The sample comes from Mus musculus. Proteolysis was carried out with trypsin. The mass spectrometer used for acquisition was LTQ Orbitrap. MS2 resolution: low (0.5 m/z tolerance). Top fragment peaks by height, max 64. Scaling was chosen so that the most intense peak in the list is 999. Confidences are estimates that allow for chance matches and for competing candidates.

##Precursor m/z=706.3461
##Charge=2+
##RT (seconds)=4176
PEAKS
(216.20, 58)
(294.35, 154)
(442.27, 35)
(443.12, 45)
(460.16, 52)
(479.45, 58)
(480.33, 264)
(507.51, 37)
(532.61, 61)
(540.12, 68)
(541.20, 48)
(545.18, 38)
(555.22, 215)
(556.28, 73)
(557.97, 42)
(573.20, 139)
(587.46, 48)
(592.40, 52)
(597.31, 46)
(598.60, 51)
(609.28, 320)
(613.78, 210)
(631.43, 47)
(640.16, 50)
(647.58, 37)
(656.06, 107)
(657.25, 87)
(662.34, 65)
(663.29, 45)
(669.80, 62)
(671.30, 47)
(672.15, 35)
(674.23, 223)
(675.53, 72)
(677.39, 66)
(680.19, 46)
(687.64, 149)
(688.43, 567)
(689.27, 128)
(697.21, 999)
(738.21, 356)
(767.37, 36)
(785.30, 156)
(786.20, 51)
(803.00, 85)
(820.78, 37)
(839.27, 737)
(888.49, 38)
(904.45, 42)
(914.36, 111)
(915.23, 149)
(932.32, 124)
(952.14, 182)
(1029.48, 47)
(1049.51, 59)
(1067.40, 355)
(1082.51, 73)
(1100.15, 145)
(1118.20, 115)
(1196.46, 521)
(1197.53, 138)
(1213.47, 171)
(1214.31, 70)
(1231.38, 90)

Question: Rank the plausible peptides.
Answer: NTEDLTEEWLR[Label:13C(6)], probability 0.99

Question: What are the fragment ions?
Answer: 294.35 -> y2 | 480.33 -> y3 | 609.28 -> y4 | 738.21 -> y5 | 839.27 -> y6 | 952.14 -> y7 | 1067.40 -> y8 | 1196.46 -> y9 | 216.20 -> b2 | 460.16 -> b4 | 573.20 -> b5 | 674.23 -> b6 | 803.00 -> b7 | 932.32 -> b8 | 1118.20 -> b9 | 1231.38 -> b10 | 1049.51 -> y8-H2O | 443.12 -> b4-NH3 | 555.22 -> b5-H2O | 656.06 -> b6-H2O | 785.30 -> b7-H2O | 914.36 -> b8-H2O | 915.23 -> b8-NH3 | 1213.47 -> b10-H2O | 545.18 -> a5 | 697.21 -> prec-H2O^2 | 1197.53 -> y9+i

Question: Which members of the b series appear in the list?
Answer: b2, b4, b5, b6, b7, b8, b9 and b10.

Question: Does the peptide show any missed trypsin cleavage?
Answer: Zero missed sites.

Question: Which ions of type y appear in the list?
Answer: y2, y3, y4, y5, y6, y7, y8 and y9.